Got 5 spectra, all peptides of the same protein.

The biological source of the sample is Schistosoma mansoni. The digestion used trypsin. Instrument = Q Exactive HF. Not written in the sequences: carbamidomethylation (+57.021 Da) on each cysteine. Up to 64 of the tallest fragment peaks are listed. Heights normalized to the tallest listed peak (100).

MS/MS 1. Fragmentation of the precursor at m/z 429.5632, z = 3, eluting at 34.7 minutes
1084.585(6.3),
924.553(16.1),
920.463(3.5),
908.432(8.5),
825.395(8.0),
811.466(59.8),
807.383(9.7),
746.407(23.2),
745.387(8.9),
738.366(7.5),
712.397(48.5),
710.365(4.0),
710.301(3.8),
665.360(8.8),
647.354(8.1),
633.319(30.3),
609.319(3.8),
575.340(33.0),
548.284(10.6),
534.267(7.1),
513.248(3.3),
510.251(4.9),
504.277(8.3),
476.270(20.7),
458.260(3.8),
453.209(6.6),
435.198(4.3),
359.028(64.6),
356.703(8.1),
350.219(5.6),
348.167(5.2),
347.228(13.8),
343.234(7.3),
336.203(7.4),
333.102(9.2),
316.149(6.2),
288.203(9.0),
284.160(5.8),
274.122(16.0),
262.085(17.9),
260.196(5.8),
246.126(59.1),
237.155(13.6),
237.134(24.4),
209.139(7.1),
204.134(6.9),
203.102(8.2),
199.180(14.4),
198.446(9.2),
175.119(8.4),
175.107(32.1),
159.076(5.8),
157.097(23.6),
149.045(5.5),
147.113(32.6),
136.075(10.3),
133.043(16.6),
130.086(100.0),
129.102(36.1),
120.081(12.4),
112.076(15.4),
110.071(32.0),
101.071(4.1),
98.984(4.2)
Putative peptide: TTCIVHVESIK [secure]
Assignments: 130.09: y1-NH3, 811.47: y7, 246.13: internal-CI-CO, 712.40: y6, 129.10: y1-H2O, 575.34: y5, 147.11: y1, 175.11: a2, 110.07: imm(H), 237.13: internal-VH, 476.27: y4, 262.09: internal-TC, 133.04: imm(C(cam)), 924.55: y8, 274.12: internal-CI, 347.23: y3, 203.10: b2, 356.70: y6++, 336.20: internal-VHV, 209.14: internal-VH-CO, 453.21: internal-HVES, 1084.59: y9, 316.15: internal-VES, 260.20: y2, 350.22: internal-IVH, 510.25: internal-CIVH, 458.26: y4-H2O

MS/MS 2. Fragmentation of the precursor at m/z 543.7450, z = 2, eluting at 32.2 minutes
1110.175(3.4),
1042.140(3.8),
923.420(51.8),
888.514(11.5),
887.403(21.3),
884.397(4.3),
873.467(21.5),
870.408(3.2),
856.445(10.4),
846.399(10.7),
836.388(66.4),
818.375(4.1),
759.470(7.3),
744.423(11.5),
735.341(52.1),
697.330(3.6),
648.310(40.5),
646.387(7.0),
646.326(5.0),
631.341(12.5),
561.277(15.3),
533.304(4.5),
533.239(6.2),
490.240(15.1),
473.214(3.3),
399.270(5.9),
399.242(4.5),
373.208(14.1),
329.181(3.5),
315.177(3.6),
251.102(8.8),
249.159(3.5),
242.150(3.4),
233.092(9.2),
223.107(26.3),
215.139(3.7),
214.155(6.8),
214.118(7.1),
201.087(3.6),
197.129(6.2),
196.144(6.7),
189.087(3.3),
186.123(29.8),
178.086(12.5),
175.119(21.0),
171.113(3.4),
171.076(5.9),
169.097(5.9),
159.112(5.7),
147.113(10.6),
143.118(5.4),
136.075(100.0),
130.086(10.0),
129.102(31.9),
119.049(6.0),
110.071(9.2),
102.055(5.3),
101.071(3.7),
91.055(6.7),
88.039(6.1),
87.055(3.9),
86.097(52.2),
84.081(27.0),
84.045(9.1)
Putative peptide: YSTSSAWER [secure]
Assignments: 136.08: imm(Y), 836.39: y7, 735.34: y6, 923.42: y8, 648.31: y5, 223.11: a2, 175.12: y1, 561.28: y4, 490.24: y3, 233.09: b2-H2O, 84.05: imm(E-H2O), 251.10: b2, 171.08: internal-ST-H2O, 102.06: imm(E), 818.38: y7-H2O, 473.21: y3-NH3, 189.09: internal-ST

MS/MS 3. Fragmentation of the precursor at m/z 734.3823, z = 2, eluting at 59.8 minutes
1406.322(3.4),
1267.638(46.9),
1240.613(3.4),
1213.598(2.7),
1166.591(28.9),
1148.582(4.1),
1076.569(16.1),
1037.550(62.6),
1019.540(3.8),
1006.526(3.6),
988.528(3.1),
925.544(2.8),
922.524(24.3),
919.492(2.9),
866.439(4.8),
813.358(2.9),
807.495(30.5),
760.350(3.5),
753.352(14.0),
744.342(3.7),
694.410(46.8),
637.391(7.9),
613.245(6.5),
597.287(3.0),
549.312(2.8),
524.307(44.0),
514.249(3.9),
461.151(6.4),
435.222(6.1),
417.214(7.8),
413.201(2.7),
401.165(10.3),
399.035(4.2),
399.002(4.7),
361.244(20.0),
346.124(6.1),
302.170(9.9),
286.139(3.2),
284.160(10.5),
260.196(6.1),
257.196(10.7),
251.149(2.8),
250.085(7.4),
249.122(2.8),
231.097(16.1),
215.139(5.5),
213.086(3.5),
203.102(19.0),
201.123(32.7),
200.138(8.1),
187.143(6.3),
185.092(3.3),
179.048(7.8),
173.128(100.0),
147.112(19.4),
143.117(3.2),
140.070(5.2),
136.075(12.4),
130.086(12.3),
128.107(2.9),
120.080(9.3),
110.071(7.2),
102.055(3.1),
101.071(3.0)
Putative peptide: SLTEDDLGIYTIK [secure]
Assignments: 173.13: a2, 1037.55: y9, 1267.64: y11, 694.41: y6, 524.31: y4, 201.12: b2, 807.50: y7, 1166.59: y10, 922.52: y8, 361.24: y3, 147.11: y1, 203.10: internal-TE-CO, 231.10: internal-TE, 136.08: imm(Y), 130.09: y1-NH3, 284.16: b3-H2O, 401.17: internal-DDLG, 302.17: b3, 637.39: y5, 461.15: internal-TEDD, 187.14: internal-LT-CO, 346.12: internal-TED, 260.20: y2, 435.22: internal-GIYT, 215.14: internal-LT, 1148.58: y10-H2O, 1019.54: y9-H2O, 213.09: internal-TE-H2O, 286.14: internal-DLG, 102.06: imm(E), 813.36: b8-H2O, 413.20: b4-H2O

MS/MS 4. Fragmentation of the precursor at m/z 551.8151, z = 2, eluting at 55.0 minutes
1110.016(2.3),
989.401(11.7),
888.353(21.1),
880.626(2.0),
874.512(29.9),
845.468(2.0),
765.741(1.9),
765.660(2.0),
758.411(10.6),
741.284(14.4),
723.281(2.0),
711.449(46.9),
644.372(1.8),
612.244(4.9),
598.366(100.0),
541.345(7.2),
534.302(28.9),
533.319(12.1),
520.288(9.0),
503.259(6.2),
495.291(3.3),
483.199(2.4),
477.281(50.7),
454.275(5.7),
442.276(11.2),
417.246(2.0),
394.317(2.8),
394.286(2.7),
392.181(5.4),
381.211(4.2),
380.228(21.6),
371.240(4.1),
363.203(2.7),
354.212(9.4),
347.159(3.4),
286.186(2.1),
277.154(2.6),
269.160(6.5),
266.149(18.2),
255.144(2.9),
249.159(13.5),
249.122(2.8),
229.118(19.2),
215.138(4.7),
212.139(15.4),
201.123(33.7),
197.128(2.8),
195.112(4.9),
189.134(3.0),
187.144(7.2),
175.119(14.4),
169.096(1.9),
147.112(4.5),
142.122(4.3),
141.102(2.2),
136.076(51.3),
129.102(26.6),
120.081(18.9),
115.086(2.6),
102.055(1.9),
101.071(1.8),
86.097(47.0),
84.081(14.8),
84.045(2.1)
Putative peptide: DIYIGVAPVR [secure]
Assignments: 598.37: y6, 136.08: imm(Y), 86.10: imm(L/I), 711.45: y7, 201.12: a2, 874.51: y8, 229.12: b2, 175.12: y1, 249.16: internal-IY-CO, 442.28: y4, 354.21: y3-NH3, 541.35: y5, 392.18: b3, 371.24: y3, 197.13: internal-PV, 277.15: internal-IY, 141.10: internal-AP-CO, 169.10: internal-AP

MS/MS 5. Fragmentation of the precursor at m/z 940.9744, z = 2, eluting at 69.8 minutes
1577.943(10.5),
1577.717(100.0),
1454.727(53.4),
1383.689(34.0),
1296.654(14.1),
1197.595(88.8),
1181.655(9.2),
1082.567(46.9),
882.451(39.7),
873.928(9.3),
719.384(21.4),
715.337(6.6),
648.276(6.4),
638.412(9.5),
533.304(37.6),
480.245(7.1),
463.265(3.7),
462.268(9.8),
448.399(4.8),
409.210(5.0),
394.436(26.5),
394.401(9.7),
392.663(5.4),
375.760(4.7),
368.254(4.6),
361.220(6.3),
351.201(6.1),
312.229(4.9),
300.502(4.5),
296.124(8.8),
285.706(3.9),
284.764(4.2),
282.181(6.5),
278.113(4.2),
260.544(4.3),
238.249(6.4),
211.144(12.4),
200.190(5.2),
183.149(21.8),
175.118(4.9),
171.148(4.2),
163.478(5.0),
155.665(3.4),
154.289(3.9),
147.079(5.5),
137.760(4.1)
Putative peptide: ESPIASVDTVYGLTCLR [secure]
Assignments: 1197.60: y10, 1454.73: y13, 1082.57: y9, 882.45: y7, 1383.69: y12, 183.15: internal-PI-CO, 719.38: y6, 1296.65: y11, 211.14: internal-PI, 296.12: b3-H2O, 480.25: b5-H2O, 282.18: internal-PIA, 409.21: b4-H2O, 175.12: y1

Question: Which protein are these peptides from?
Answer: Titin (A0A5K4F423).